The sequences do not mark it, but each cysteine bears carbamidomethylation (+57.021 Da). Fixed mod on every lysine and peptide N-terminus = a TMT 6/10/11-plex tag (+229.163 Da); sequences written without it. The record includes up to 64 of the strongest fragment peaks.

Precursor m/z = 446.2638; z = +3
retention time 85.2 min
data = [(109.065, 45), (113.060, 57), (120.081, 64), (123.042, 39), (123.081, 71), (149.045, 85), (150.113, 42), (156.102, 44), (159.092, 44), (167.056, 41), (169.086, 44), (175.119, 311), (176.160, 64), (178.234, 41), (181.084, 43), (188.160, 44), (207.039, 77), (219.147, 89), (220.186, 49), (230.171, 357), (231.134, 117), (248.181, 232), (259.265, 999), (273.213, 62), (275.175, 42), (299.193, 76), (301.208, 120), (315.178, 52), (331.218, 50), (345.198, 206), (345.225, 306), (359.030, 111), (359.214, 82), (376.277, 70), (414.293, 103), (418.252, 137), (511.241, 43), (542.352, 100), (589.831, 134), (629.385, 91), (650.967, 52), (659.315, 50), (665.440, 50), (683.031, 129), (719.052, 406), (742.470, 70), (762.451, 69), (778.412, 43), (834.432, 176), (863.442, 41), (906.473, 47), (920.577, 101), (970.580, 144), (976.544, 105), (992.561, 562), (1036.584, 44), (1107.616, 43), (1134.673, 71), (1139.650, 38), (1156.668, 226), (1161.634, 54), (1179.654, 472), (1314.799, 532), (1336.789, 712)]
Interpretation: ALQSILDAVR with a sodium ion in place of a proton (+21.982 Da); the site is not settled
ID confidence: 90%
Fragment matches: 175.119 [y1] | 230.171 [tag ion] | 273.213 [a1] | 301.208 [b1] | 345.225 [y3] | 414.293 [b2] | 542.352 [b3] | 629.385 [b4] | 742.470 [b5] | 778.412 [y7-NH3] | 906.473 [y8-NH3] | 992.561 [b7] | 1036.584 [y9] | 1336.789 [parent]

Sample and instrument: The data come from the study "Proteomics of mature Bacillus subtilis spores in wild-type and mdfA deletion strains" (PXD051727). Organism(s): Bacillus subtilis PY79. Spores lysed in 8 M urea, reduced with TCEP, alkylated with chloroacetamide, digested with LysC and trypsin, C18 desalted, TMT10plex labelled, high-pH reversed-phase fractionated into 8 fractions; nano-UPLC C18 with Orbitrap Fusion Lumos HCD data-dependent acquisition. Experimental condition: strain: PY79; material: mature spores; extract: high pH reversed-phase peptide fraction; fraction: 7. Enzyme: trypsin.